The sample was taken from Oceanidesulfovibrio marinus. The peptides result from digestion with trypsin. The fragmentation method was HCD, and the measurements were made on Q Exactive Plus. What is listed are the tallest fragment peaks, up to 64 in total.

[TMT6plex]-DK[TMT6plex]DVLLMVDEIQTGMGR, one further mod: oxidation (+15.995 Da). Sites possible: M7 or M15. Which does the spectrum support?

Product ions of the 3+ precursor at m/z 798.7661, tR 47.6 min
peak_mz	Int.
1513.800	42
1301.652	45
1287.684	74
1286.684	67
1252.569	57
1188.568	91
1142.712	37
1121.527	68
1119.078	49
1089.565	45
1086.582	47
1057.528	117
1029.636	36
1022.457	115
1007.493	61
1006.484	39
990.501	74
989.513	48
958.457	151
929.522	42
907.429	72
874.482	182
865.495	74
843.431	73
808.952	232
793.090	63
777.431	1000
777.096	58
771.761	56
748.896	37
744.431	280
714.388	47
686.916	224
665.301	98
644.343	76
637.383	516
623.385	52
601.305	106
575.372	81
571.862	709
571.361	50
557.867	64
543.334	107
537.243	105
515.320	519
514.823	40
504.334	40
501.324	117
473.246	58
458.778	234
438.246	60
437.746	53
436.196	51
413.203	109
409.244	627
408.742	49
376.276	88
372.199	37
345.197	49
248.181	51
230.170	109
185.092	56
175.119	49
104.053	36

For b7++ at 637.383, b9++ at 744.431 and b10++ at 808.952, M15 gives a match and placement on M7 gives none. Site: M15. Peptide: [TMT6plex]-DK[TMT6plex]DVLLMVDEIQTGM[Oxidation]GR.

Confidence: near certain, 99%
Explained peaks:
mz,ion
175.119,y1
436.196,y4
537.243,y5
665.301,y6
907.429,y8
1022.457,y9
1121.527,y10
1252.569,y11
345.197,b1
409.244,b3++
458.778,b4++
1029.636,b5
515.320,b5++
1142.712,b6
571.862,b6++
637.383,b7++
686.916,b8++
744.431,b9++
808.952,b10++
865.495,b11++
929.522,b12++
372.199,y4-CH4SO
473.246,y5-CH4SO
601.305,y6-CH4SO
714.388,y7-CH4SO
843.431,y8-CH4SO
958.457,y9-CH4SO
1057.528,y10-CH4SO
1188.568,y11-CH4SO
1301.652,y12-CH4SO
1513.800,y14-CH4SO
777.431,parent-CH4SO+++
793.090,parent-NH3+++
104.053,imm(M)
230.170,intact tag